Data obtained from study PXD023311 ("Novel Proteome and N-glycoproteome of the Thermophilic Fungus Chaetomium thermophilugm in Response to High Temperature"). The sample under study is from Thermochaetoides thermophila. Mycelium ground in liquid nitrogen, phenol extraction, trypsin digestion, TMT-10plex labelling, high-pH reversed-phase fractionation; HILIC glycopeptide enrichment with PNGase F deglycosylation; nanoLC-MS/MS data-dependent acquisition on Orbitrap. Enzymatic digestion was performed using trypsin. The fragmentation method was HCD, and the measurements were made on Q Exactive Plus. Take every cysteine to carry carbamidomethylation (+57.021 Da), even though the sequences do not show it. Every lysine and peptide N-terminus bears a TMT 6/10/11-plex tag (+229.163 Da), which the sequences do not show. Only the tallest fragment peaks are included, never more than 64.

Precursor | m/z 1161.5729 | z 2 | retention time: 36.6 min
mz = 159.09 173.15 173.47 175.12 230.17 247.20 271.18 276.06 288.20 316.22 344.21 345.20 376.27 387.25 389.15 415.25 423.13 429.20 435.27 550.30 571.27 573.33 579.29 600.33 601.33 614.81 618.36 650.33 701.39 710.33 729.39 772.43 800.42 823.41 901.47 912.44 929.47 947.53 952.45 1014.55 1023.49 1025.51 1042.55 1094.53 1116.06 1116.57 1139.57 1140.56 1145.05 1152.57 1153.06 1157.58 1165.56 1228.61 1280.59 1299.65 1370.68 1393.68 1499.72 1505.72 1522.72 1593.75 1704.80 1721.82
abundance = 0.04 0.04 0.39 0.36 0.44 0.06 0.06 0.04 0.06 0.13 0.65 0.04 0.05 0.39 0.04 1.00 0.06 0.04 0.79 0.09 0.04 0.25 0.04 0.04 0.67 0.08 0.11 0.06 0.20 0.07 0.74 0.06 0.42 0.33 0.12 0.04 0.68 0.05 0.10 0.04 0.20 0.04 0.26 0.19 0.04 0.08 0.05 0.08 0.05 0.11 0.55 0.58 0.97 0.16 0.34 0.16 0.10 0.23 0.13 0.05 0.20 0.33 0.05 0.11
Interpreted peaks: 159.09: Imm-W; 175.12: y1; 230.17: tag ion; 271.18: y2-17; 276.06: CD internal; 288.20: y2; 316.22: a1; 344.21: b1; 387.25: a2; 389.15: LCD internal; 415.25: b2; 423.13: CDF internal; 429.20: AEID internal; 435.27: y3; 550.30: y4; 573.33: a3; 601.33: b3; 701.39: a4; 710.33: y5; 729.39: b4; 772.43: a5; 800.42: b5; 823.41: y6; 901.47: a6; 912.44: b6-17; 929.47: b6; 952.45: y7; 1014.55: a7; 1023.49: y8; 1042.55: b7; 1094.53: y9; 1139.57: b8-18; 1140.56: b8-17; 1152.57: precursor-18(2+); 1153.06: precursor-17(2+); 1157.58: b8; 1165.56: y10; 1228.61: b9; 1280.59: y11; 1299.65: b10; 1370.68: b11; 1393.68: y12; 1499.72: b12; 1522.72: y13; 1593.75: y14; 1721.82: y15
Possible sequences:
- NAWQAEIDAAAELCDFLR [99%]
Calculated mass: 2321.1313 Da
Bonds covered: 17 of 17
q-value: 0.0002
Source protein: L-glutamate gamma-semialdehyde dehydrogenase (CTHT_0060010, G0SEX2)
Location: 137-154
Species: Chaetomium thermophilum